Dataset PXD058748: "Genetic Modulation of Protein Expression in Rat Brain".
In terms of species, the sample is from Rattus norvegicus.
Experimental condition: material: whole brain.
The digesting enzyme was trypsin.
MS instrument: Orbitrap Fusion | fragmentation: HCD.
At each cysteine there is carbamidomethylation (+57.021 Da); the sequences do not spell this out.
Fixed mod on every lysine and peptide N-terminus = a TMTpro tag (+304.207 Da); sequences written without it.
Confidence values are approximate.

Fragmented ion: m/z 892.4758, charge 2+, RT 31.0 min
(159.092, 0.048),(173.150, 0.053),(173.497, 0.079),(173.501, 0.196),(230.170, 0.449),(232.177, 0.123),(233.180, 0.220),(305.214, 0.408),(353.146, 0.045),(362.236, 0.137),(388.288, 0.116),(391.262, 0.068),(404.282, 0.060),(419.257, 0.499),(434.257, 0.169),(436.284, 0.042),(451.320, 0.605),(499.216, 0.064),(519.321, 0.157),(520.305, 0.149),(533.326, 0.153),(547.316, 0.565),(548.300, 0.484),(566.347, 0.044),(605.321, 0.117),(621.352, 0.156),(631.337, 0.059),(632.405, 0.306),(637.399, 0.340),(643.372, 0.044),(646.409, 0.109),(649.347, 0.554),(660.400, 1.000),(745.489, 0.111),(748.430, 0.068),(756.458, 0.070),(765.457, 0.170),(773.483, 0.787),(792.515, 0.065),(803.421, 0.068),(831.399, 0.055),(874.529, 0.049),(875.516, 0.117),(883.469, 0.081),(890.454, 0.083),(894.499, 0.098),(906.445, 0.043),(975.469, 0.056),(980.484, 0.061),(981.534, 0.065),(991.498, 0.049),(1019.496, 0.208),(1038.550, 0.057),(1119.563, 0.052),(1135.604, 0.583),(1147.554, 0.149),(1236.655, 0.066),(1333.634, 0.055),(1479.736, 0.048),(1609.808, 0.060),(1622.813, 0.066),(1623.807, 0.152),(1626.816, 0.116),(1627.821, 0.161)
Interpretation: GGETPGSEQWK (0.99)
PTMs: only the fixed ones
Precursor mass error: -1.5 ppm
Cleavages seen: 10 of 10
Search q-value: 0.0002
Species: Rattus norvegicus
Order not fixed by the main ion series: none
Peak annotations:
m/z 159.09: immonium W
m/z 305.21: whole tag
m/z 362.24: b1
m/z 391.26: a2
m/z 419.26: b2
m/z 451.32: y1
m/z 499.22: internal-PGSEQ
m/z 520.31: a3
m/z 548.30: b3
m/z 621.35: a4
m/z 631.34: b4-H2O
m/z 637.40: y2
m/z 649.35: b4
m/z 748.43: y3-NH3
m/z 765.46: y3
m/z 803.42: b6
m/z 883.47: parent-H2O++
m/z 890.45: b7
m/z 894.50: y4
m/z 981.53: y5
m/z 991.50: a8
m/z 1019.50: b8
m/z 1038.55: y6
m/z 1119.56: a9
m/z 1135.60: y7
m/z 1147.55: b9
m/z 1236.66: y8
m/z 1333.63: b10